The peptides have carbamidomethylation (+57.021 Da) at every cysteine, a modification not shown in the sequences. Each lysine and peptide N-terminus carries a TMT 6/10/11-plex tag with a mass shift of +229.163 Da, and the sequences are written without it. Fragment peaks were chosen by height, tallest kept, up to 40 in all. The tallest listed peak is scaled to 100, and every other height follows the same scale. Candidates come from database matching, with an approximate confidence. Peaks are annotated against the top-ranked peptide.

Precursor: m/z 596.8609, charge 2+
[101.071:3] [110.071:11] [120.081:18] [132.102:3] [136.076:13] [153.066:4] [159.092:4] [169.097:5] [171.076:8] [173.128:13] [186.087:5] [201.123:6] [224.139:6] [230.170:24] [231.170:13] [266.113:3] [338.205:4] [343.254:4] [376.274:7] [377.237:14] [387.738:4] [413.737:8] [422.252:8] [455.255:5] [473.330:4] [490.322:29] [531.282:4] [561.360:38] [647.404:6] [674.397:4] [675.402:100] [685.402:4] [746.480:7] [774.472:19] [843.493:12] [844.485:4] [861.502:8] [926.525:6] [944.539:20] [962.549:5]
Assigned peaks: 132.10 -> y1 +L, 231.17 -> y2 +V, 377.24 -> b1 +F, 490.32 -> b2 +L, 561.36 -> b3 +A, 675.40 -> b4 +N, 774.47 -> b5 +V, 861.50 -> b6 +S, 962.55 -> b7 +T, 843.49 -> b6-18, 944.54 -> b7-18, 647.40 -> a4, 746.48 -> a5, 173.13 -> internal TV-28, 186.09 -> internal AN, 201.12 -> internal TV, 120.08 -> imm. F, 230.17 -> whole tag
Assignment: FLANVSTVL
Match confidence: 99%
Modifications: only the fixed ones | Molecular formula: C53[13C]4H94N11[15N]O15 | Precursor mass error: +0.5 ppm | Matched intensity: 73% | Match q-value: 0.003 | Measured neutral mass: 1191.707 Da | Termini: one end was not made by the enzyme | Residues the ladder does not order: none

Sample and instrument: Species: Bos taurus. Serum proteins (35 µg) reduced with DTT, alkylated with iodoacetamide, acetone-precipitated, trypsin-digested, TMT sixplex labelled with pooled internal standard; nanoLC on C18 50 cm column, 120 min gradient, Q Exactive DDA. The sample: material: serum; time: 12-24 h after calving; mixed groups: retained placenta and physiologic puerperium samples plus pooled internal standard. Digestion enzyme: trypsin. MS instrument: Q Exactive.